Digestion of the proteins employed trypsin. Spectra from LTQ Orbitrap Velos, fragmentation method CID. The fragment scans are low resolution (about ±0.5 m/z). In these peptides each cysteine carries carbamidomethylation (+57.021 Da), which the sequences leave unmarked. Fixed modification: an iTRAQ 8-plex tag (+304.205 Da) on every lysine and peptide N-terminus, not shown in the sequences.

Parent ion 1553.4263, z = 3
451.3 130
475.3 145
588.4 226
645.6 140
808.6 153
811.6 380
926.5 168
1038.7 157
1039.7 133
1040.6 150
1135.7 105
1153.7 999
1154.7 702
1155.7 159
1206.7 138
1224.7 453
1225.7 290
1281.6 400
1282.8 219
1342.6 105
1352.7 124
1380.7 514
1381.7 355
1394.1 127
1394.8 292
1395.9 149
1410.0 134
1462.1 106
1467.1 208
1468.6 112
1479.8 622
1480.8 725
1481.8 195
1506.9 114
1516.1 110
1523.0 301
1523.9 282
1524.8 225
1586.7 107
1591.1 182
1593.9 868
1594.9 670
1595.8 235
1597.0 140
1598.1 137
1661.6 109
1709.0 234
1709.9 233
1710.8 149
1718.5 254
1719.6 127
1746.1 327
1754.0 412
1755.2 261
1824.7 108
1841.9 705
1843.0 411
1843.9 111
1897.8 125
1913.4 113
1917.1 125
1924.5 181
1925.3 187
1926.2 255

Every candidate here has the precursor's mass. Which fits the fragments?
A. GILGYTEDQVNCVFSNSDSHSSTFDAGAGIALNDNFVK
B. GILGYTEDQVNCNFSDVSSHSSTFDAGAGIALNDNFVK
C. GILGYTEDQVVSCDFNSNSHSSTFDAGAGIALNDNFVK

GILGYTEDQVVSCDFNSNSHSSTFDAGAGIALNDNFVK, labeled C. The b and y ion matches total 22 for A, 21 for B and 24 for C.

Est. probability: 0.99
Peak identities:
mz,ion
451.3,y1
811.6,y4
926.5,y5
1040.6,y6
1224.7,y8
1394.8,y10
1523.0,y12
1593.9,y13
1926.2,y33²⁺
475.3,b2
588.4,b3
808.6,b5
1038.7,b7
1281.6,b9
1380.7,b10
1479.8,b11
1841.9,b14
1661.6,b29²⁺
1924.5,b34²⁺
1206.7,y8-H2O
1917.1,y33-H2O²⁺
1342.6,b22-H2O²⁺
1135.7,y7-H2O or b8-H2O
1153.7,y7 or b8
1709.0,y14 or b30-H2O²⁺
1225.7,y8+i
1282.8,b9+i
1381.7,b10+i
1395.9,y10+i
1523.9,y12+i
1594.9,y13+i
1843.0,b14+i